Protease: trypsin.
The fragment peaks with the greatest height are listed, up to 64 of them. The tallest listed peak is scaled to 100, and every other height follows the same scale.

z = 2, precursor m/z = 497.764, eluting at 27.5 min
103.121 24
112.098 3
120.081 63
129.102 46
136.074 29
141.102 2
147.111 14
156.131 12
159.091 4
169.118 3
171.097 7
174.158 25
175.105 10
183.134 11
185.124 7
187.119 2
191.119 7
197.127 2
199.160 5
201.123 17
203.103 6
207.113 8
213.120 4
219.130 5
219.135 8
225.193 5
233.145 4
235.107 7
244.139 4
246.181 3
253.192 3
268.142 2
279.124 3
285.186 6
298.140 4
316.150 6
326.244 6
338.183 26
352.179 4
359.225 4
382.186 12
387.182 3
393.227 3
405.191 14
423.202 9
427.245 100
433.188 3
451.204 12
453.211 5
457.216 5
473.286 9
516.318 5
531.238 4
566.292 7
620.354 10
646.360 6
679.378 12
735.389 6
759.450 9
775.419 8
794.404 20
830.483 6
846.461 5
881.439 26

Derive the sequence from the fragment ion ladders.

The 2+ precursor ion, m/z 497.764, has neutral mass 993.513 Da.

y ions: C-terminus first, starting mass water plus a proton (19.018):
y2 338.183: +319.165 = a gap that may be R + Y (this step gives no order)
y3 453.211: +115.028 = D
y4 566.292: +113.081 = L/I
y5 679.378: +113.086 = L/I
y6 794.404: +115.026 = D
y7 881.439: +87.035 = S
From the last y ion to the intact peptide (MH+): 113.08 = L/I

b series | from N-terminus | start H+ (1.007):
b2 201.123: +200.116 = a gap that may be L/I + S, or T + V (this step gives no order)
b3 316.150: +115.027 = D

Partial sequence: LSDLLD{319.165}. Each L may be isoleucine.

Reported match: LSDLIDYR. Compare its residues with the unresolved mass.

YR weighs 319.164, for the gap of 319.165.
The whole peptide comes to 993.513 Da, against 993.513 measured.

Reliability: near certain, 99%
Peak labels:
mz,ion
338.183,y2
453.211,y3
566.292,y4
679.378,y5
794.404,y6
881.439,y7
201.123,b2
316.150,b3
298.140,b3-H2O
136.074,imm Y